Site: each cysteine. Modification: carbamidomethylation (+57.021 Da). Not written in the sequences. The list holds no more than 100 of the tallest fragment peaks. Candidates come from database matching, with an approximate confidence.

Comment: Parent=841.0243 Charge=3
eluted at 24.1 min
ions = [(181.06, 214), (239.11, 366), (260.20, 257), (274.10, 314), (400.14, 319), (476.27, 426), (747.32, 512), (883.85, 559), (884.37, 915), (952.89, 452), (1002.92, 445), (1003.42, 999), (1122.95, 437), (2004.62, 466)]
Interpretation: SADGSVTHTGDN[Deamidated]RTGEGDGDDESLK - more likely than not, 70%
Measured neutral mass: 2520.051 Da
Assignments: {"internal TH": 239.11, "y2": 260.20, "b3": 274.10, "b5-H2O": 400.14, "y4": 476.27, "y14²⁺": 747.32, "y19²⁺": 1002.92, "y19²⁺ isotope": 1003.42}

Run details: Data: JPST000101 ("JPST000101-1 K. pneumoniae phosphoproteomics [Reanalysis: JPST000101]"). Source organism: Klebsiella pneumoniae. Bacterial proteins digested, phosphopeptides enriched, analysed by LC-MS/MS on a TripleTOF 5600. Protein digestion was performed with trypsin. The spectra were recorded on TripleTOF 5600.